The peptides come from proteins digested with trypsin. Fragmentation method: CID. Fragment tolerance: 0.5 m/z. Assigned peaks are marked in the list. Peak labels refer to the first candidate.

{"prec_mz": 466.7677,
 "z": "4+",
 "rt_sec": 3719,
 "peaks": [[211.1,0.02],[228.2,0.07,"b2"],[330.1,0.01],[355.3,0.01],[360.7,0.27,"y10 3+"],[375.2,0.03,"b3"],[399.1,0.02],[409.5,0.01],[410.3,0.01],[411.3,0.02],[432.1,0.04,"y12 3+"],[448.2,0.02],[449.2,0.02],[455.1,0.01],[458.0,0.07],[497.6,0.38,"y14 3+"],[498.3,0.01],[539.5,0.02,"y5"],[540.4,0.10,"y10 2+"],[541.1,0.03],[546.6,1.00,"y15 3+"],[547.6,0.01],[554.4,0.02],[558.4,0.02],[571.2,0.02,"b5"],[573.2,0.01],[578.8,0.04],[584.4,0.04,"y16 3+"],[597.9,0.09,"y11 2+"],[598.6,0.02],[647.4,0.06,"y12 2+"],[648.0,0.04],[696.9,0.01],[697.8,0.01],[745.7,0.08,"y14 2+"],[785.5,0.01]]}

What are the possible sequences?
LNFPVVDVRDVAAAHIK
Certainty: confident